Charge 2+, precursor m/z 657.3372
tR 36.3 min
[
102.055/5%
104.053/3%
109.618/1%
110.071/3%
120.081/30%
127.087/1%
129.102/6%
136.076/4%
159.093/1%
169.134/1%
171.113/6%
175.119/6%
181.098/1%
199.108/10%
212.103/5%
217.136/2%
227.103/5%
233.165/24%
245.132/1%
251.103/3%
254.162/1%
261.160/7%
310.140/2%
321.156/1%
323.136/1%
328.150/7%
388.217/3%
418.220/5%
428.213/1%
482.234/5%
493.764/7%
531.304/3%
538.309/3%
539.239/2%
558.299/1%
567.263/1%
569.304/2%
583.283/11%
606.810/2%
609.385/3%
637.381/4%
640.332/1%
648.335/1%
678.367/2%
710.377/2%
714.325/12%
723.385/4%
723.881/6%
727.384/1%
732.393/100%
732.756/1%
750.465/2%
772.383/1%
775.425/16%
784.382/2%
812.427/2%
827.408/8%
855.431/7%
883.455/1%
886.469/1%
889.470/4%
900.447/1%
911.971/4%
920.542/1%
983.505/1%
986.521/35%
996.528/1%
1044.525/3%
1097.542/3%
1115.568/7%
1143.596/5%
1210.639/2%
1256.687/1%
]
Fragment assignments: 175.119 [y1+], 418.220 [y3+], 531.304 [y4+], 678.367 [y5+], 775.425 [y6+], 388.217 [y6++], 889.470 [y7+], 986.521 [y8+], 493.764 [y8++], 1115.568 [y9+], 606.810 [y10++], 199.108 [b2+], 328.150 [b3+], 181.098 [b2-H2O+], 310.140 [b3-H2O+], 171.113 [a2+], 648.335 [p-H2O++], 569.304 [internal-PNPFL], 102.055 [Imm-E], 120.081 [Imm-F], 159.093 [Imm-W]
Call: TPEPNPFLGWR
Conf.: near certain
Close rivals: none found
Chemical formula: C62H88N16O16
Monoisotopic mass: 1312.6564 Da
Precursor error: +2.6 ppm
Share of listed intensity explained: 36%
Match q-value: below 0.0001
From protein: Phosphoenolpyruvate-protein phosphotransferase (Amuc_1756, B2UML8)
Likely interfering peptide: FLMDPRLNGVIMTGSYR/3 at m/z 657.34, with 261.160 [b2+], 482.234 [y4+], 583.283 [y5+], 714.325 [y6+], 827.408 [y7+], 983.505 [y9+], 1044.525 [b9+], 1097.542 [y10+], 1143.596 [b10+], 1256.687 [b11+]

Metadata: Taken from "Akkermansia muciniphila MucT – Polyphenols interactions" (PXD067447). Sample origin: Akkermansia muciniphila ATCC BAA-835. Experimental condition: strain: MucT (ATCC BAA-835); material: cells; medium: basal medium; treatment: vehicle control; time: 12 h. Cleaved with trypsin. Acquired on Orbitrap Exploris 480 with HCD.